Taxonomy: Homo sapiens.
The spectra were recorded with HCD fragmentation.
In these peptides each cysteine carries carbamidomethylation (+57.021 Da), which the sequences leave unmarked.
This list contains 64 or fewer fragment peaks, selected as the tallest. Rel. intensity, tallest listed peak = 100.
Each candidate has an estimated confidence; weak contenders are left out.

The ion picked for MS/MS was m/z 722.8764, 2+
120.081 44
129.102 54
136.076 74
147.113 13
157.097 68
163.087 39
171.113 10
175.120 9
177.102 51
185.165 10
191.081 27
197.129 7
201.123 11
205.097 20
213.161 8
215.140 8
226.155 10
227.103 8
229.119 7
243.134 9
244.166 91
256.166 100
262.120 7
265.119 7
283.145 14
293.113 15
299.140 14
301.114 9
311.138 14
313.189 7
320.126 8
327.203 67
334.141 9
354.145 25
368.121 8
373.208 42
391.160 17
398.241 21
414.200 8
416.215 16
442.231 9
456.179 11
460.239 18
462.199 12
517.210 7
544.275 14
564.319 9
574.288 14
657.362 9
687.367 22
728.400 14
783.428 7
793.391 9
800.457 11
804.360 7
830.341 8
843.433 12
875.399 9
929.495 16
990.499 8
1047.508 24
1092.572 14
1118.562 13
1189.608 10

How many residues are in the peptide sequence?
14 residues.

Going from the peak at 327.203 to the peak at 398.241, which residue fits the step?
The observed gap, 71.038, agrees with the residue mass of alanine (A), 71.037.

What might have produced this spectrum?
(carb)-LVAAGFDALQGDPK
Estimated confidence: 0.99
Could also be: none close

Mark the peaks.
120.08 is immonium F, 129.10 is a1+, 147.11 is y1+, 157.10 is b1+, 171.11 is int VA, 177.10 is int GF-CO, 205.10 is int GF, 226.16 is y2-H2O+, 244.17 is y2+, 256.17 is b2+, 301.11 is int QGD, 313.19 is int ALQ, 320.13 is int GFD, 327.20 is b3+, 334.14 is int FDA, 391.16 is int AGFD, 398.24 is b4+, 414.20 is int LQGD, 416.22 is y4+, 544.28 is y5+, 657.36 is y6+, 728.40 is y7+, 843.43 is y8+, 990.50 is y9+, 1047.51 is y10+, 1118.56 is y11+, 1189.61 is y12+

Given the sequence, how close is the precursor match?
Expected m/z 722.8752; deviation +1.7 ppm.

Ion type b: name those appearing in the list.
b1, b2, b3 and b4.